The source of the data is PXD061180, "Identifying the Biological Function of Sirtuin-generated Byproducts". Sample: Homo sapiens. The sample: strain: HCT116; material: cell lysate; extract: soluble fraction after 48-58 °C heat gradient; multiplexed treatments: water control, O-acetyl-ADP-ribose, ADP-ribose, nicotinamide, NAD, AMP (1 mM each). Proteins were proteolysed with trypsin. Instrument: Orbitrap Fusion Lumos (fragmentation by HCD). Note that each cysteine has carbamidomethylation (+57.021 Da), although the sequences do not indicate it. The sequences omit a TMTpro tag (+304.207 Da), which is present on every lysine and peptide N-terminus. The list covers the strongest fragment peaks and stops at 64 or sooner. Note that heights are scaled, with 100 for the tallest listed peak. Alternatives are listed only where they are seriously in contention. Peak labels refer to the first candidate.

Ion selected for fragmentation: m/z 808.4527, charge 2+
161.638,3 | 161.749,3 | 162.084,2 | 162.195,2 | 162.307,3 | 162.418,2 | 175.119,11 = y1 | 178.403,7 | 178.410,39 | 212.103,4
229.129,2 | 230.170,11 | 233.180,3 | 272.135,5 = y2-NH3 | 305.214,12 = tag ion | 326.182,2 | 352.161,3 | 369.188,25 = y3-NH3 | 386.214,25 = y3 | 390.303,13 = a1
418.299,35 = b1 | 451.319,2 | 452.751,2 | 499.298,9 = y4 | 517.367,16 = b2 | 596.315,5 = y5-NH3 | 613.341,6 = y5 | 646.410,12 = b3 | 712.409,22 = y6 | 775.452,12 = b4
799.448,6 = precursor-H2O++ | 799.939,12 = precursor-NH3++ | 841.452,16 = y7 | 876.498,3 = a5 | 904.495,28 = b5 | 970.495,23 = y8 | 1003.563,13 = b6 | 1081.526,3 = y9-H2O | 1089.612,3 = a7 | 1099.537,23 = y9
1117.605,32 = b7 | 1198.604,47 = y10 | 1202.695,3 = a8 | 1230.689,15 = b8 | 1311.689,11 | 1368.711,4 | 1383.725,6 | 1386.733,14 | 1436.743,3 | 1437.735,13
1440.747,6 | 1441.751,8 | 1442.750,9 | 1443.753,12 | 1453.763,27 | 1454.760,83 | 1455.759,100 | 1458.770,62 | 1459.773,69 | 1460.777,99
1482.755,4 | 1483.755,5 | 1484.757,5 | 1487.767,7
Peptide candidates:
1. LVEEEVNIPNR (0.99)
PTMs: only the fixed ones
Molecular formula: C64[13C]7H119N17[15N]2O23
Calculated monoisotopic mass: 1614.8902 Da
Explained intensity: 40%
Bonds covered: 9 of 10
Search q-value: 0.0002
Protein's organism: Homo sapiens
Precursor neutral mass: 1614.891 Da
Residues whose order the peaks leave open: P9-N10